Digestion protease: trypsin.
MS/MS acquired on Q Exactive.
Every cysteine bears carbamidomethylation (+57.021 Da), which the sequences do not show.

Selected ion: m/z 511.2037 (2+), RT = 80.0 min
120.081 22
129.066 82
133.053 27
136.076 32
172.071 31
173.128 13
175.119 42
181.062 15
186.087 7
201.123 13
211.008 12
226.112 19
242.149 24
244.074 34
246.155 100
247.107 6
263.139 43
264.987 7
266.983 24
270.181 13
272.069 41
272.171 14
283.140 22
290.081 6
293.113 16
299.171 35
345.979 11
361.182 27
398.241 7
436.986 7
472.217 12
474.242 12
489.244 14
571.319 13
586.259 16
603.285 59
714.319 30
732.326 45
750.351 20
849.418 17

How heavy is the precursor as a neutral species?
1020.393 Da, obtained as 2 × (m/z − 1.00728).

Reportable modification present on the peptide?
No, nothing to report.

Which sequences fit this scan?
ECENQDAR
Confidence in the match: 99%

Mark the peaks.
175.119	y1
246.155	y2
272.069	b2-H2O
290.081	b2
361.182	y3
472.217	y4-NH3
489.244	y4
586.259	y5-NH3
603.285	y5
714.319	y6-H2O
732.326	y6

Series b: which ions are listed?
b2.

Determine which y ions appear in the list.
y1, y2, y3, y4, y5 and y6.

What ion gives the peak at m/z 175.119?
The peak at m/z 175.119 is the ion y1, which here means the last residue (R), charge 1+.

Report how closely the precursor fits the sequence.
m/z (calc) = 511.2038; error = -0.2 ppm.